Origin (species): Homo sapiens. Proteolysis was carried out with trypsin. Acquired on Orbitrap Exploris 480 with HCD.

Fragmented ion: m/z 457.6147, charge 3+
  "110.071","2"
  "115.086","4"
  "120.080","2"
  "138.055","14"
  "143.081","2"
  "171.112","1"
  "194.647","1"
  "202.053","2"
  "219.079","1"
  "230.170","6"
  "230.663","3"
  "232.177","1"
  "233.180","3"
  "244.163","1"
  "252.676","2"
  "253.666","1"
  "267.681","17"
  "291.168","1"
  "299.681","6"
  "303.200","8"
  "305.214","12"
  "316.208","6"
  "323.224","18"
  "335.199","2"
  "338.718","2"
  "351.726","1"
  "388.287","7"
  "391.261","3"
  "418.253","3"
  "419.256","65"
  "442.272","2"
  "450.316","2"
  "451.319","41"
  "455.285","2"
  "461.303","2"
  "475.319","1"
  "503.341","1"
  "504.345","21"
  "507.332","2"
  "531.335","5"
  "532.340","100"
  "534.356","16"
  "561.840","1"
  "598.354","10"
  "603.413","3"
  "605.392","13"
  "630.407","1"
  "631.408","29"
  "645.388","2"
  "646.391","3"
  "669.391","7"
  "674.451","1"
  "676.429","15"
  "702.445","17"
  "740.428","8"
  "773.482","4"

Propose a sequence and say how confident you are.
- [+304.2071]-NIVAAM[+15.9949]K[+304.2071] 99%

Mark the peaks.
115.086 [internal-AA-CO] | 143.081 [internal-AA] | 171.112 [internal-VA] | 219.079 [internal-AM[+15.9949]] | 267.681 [y2-CH4SO++] | 291.168 [y2-NH3++] | 299.681 [y2++] | 303.200 [y3-CH4SO++] | 305.214 [tag ion] | 335.199 [y3++] | 391.261 [a1] | 419.256 [b1] | 451.319 [y1] | 504.345 [a2] | 532.340 [b2] | 534.356 [y2-CH4SO] | 598.354 [y2] | 603.413 [a3] | 605.392 [y3-CH4SO] | 631.408 [b3] | 669.391 [y3] | 674.451 [a4] | 676.429 [y4-CH4SO] | 702.445 [b4] | 740.428 [y4] | 773.482 [b5]

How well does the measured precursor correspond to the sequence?
Expected m/z 457.6156; deviation -1.9 ppm.

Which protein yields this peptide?
Flavin reductase (NADPH) (BLVRB, P30043), residues 93 to 99.

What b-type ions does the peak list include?
b1, b2, b3, b4 and b5.

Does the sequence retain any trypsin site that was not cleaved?
No.